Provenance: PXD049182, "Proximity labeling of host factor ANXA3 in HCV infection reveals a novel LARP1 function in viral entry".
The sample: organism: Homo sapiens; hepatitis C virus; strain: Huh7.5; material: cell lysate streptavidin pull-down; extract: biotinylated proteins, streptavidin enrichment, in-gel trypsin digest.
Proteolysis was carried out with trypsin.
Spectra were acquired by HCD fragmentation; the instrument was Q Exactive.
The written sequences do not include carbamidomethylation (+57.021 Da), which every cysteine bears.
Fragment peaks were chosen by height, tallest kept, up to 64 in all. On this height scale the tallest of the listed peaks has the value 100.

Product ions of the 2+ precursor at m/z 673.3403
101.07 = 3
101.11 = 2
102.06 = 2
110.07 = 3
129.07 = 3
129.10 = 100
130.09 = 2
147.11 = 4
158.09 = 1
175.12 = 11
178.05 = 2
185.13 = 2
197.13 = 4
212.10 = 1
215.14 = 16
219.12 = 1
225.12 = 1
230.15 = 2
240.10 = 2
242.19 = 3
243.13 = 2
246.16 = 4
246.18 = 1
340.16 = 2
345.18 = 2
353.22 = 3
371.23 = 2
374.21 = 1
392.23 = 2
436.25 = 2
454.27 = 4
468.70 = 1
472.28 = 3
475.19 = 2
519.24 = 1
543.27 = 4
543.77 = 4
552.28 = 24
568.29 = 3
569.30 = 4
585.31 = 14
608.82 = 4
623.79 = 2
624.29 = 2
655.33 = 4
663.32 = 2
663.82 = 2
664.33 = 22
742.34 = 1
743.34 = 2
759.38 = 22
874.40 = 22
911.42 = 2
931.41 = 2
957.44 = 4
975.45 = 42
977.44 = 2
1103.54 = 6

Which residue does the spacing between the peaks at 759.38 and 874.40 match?
Observed 115.02, residue mass 115.03, matched to aspartate (D).

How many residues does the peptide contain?
It has 12 residues.

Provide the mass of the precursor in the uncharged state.
Mass (neutral) 1344.666 Da, computed as (m/z − 1.00728) × 2.

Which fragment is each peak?
y(1) +R = 175.12 | y(2) +A = 246.16 | y(3) +Q = 374.21 | y(5) +PN = 585.31 | y(7) +SS = 759.38 | y(8) +D = 874.40 | y(9) +T = 975.45 | y(10) +K = 1103.54 | y(10) 2+ = 552.28 | y(11) 2+ +L = 608.82 | b(2) +EL = 243.13 | b(3) +K = 371.23 | b(4) +T = 472.28 | y(1)-NH3 = 158.09 | y(5)-NH3 = 568.29 | y(7)-NH3 = 742.34 | y(9)-H2O = 957.44 | y(10)-H2O 2+ = 543.27 | y(10)-NH3 2+ = 543.77 | b(2)-H2O = 225.12 | b(3)-H2O = 353.22 | b(4)-H2O = 454.27 | b(5)-H2O = 569.30 | a(1) = 102.06 | a(2) = 215.14 | parent-H2O 2+ = 664.33 | PN internal = 212.10 | KT internal = 230.15 | LK internal = 242.19 | PNQ internal = 340.16 | KTD internal = 345.18 | imm(Q) = 101.07 | imm(K) = 101.11

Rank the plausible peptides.
  ELKTDSSPNQAR, probability 99%

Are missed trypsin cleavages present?
After K3; 1 in total.

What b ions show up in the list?
b2, b3 and b4.

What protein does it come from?
Polypyrimidine tract-binding protein 1 (PTBP1, P26599, Homo sapiens), residues 135 to 146.

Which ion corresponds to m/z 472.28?
m/z 472.28 is b(4): the first 4 residues (ELKT), charge 1+.